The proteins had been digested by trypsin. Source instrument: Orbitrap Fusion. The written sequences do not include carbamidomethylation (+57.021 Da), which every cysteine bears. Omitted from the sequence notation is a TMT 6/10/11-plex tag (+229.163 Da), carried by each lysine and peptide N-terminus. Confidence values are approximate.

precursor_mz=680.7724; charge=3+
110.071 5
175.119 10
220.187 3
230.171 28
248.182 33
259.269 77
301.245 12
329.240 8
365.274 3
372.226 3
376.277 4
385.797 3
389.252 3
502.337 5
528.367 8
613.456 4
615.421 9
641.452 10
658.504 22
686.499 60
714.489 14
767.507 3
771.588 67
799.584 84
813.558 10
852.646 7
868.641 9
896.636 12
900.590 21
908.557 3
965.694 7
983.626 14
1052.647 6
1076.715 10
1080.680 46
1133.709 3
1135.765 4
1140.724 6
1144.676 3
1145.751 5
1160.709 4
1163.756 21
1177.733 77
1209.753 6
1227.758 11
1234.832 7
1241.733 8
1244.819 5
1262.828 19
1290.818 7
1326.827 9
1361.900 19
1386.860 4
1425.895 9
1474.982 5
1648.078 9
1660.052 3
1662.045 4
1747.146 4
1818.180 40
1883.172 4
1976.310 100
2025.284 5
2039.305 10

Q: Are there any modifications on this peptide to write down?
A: Affirmative: oxidation on M6.

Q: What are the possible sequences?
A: VKLPPM[Oxidation]SVVLLTLR 99%

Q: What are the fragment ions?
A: b3 at 799.584, y11-CH4SO at 1177.733, a3 at 771.588, b2 at 686.499, y10-CH4SO at 1080.680, cleaved tag at 230.171, a2 at 658.504, b7-CH4SO at 1163.756, y8 at 900.590, b9-CH4SO at 1361.900, b8-CH4SO at 1262.828, y9-CH4SO at 983.626, y6 at 714.489, b4 at 896.636, a1 at 301.245, b7 at 1227.758, y7 at 813.558, y1 at 175.119, a4 at 868.641, b8 at 1326.827, y13-CH4SO at 1648.078, y5 at 615.421, b9 at 1425.895, y11 at 1241.733, b1 at 329.240, y12-CH4SO at 1290.818, b7-H2O at 1209.753, b6 at 1140.724, b10-CH4SO at 1474.982, y4 at 502.337, y10 at 1144.676, y3 at 389.252, y3-NH3 at 372.226

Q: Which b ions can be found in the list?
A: b1, b2, b3, b4, b6, b7, b8 and b9.

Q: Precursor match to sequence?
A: By calculation the m/z is 680.7722, which means an error of +0.4 ppm.